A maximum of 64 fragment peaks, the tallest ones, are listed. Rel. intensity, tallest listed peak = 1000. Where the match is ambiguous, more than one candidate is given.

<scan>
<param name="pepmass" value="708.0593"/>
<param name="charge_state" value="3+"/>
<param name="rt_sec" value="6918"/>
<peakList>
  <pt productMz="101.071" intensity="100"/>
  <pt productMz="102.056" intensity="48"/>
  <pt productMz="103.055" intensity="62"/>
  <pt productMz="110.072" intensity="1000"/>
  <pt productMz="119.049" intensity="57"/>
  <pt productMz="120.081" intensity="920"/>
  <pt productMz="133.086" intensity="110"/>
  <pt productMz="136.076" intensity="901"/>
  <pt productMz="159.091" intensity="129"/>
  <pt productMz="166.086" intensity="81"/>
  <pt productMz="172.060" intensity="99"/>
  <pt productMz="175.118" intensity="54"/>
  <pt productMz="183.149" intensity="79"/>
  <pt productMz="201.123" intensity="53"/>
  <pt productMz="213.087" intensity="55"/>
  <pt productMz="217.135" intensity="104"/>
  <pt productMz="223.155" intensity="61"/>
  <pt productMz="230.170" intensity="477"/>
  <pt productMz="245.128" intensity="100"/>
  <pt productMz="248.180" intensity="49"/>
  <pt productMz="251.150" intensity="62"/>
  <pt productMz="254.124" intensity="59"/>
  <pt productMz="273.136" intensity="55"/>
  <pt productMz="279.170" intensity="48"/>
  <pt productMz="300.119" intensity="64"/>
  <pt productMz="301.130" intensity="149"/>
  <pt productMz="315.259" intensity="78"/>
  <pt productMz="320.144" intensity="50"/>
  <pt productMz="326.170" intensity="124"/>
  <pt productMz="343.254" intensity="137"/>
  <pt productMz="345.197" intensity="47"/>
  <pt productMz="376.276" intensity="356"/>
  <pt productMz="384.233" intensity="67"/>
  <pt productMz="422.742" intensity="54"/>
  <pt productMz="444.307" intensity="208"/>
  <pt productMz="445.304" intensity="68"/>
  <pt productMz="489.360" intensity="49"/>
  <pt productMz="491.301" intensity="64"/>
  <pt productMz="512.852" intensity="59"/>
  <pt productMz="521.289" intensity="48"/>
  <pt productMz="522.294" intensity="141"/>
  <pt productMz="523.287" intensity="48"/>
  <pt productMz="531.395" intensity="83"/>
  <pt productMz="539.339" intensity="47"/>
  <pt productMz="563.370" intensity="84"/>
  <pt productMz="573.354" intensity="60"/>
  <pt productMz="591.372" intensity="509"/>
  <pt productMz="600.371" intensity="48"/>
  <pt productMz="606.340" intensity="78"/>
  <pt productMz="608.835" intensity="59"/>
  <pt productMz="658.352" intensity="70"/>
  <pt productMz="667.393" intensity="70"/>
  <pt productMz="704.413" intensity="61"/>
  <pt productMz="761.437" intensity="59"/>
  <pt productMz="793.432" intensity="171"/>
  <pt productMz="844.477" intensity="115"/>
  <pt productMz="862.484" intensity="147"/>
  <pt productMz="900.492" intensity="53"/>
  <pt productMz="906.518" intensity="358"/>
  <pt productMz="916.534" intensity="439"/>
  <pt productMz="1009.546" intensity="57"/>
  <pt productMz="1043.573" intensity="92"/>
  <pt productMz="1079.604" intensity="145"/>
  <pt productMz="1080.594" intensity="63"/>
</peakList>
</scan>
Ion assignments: y1 +F 166.086, y2 +I 279.170, y4 +PF 523.287, y6 +NR 793.432, y7 +L 906.518, y8 +H 1043.573, y8^2 522.294, b1 +[TMT6plex]-L 343.254, b2 +T 444.307, b3 +F 591.372, b6 +PLD 916.534, b7 +Y 1079.604, b8^2 +H 608.835, b3-H2O 573.354, a1 315.259, a3 563.370, int. FP-CO 217.135, int. HL-CO 223.155, int. FP 245.128, int. HL 251.150, int. YH-CO 273.136, int. YH 301.130, int. PLD 326.170, int. LNR 384.233, imm. H 110.072, imm. F 120.081, imm. Y 136.076, tag ion 230.170
Interpretation: [TMT6plex]-LTFPLDYHLNRPFIF
Assignment confidence: confident
Close rivals: nothing close
Chemical formula: C102[13C]4H153N22[15N]O23; Calculated mass: 2121.1614 Da; Intensity explained: 71%; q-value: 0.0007; Protein match: Serpin family F member 1 (SERPINF1, A0A8C0PWC9); Measured neutral mass: 2121.156 Da; Specificity: one end was not made by the enzyme; Order not shown by the fragments: P4-D6, N10-R11, P12-F13

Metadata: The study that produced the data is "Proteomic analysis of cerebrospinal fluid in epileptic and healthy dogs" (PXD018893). The sample was obtained from Canis lupus familiaris. Sample details: material: cerebrospinal fluid. The peptides result from digestion with trypsin. Acquisition was done on Q Exactive Plus.